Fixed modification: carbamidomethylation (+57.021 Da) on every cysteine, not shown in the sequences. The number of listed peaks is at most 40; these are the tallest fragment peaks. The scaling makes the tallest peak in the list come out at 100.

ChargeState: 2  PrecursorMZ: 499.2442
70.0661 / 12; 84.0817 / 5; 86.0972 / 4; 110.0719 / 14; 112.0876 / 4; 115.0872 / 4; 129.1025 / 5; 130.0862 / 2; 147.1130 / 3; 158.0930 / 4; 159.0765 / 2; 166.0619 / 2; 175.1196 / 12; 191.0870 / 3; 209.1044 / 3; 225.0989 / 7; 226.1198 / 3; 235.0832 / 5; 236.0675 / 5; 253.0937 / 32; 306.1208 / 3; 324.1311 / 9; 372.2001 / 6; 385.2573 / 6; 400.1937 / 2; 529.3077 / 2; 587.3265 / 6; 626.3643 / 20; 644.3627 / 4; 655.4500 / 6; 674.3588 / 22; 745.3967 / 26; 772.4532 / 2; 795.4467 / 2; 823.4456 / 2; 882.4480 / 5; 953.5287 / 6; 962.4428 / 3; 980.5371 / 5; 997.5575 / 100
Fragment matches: 175.1196: y1 | 587.3265: y6 | 674.3588: y7 | 745.3967: y8 | 882.4480: y9 | 253.0937: b2 | 324.1311: b3 | 158.0930: y1-NH3 | 400.1937: y4-NH3 | 235.0832: b2-H2O | 306.1208: b3-H2O | 225.0989: a2 | 159.0765: internal AS | 209.1044: internal HA | 86.0972: immonium L/I | 110.0719: immonium H | 112.0876: immonium R-NH3
Best hit: DHASGLNAGR
Match confidence: secure
Mods: none; Calculated mass: 996.4737 Da; Precursor mass error: +0.1 ppm; Explained intensity: 43%; Taxon: Streptomyces rimosus; Residues whose order the peaks leave open: G5-G9

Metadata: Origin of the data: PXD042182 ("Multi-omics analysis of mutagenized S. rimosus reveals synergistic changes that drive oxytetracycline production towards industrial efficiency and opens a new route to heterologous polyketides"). The biological material was derived from Streptomyces rimosus subsp. rimosus. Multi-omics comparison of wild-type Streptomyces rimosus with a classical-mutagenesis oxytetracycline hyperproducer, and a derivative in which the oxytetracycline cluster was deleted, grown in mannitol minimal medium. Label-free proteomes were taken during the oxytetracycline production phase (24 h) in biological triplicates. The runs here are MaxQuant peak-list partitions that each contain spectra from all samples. The sample: material: cells. Digested with trypsin. What were the spectra measured on? Q Exactive HF. Fragment peaks have been charge-reduced to 1+ wherever their charge could be determined.